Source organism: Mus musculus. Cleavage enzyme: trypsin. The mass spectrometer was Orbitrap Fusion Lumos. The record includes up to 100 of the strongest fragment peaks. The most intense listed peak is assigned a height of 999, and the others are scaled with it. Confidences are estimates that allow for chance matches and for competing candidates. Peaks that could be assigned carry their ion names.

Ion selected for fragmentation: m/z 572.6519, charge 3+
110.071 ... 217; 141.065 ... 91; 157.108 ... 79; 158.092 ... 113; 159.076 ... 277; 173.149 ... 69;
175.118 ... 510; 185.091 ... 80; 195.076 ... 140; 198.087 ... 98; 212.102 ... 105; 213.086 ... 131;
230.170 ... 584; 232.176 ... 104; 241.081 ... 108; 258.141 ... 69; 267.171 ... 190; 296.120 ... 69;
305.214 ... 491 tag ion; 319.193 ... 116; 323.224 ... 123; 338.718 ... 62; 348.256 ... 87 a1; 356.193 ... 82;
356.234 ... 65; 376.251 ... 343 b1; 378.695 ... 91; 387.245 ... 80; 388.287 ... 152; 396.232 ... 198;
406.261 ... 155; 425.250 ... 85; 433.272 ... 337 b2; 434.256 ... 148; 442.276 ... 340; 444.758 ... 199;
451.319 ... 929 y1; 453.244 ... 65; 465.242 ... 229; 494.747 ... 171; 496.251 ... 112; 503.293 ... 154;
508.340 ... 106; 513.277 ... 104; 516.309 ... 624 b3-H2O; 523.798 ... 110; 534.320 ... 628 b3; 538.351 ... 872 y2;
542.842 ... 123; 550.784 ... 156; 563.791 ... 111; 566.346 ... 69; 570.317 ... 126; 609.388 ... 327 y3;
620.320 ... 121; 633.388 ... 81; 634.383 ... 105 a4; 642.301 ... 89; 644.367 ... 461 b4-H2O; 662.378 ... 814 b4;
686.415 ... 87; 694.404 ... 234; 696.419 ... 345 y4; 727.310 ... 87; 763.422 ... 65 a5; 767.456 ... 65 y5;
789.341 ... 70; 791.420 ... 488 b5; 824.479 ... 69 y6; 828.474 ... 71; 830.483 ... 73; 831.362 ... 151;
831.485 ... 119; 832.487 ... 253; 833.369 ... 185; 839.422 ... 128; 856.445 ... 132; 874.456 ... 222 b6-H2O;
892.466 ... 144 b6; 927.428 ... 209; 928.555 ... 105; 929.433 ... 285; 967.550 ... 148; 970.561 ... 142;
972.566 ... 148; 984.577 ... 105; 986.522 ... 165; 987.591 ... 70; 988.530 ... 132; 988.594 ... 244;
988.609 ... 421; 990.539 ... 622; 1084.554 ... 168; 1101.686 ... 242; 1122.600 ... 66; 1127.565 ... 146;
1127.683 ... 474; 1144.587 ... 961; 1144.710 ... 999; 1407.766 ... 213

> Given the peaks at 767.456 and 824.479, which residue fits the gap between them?
A residue mass of 57.021, that of glycine (G), matches the observed gap of 57.023.

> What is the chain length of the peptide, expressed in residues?
12 residues in total.

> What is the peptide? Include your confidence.
1. [TMTpro]-AGTQETGASASK[TMTpro] [confident]

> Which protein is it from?
Spermatogenesis associated, serine-rich 2-like (Spats2l, E9PVQ3), residues 2 to 13.

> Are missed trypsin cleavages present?
None.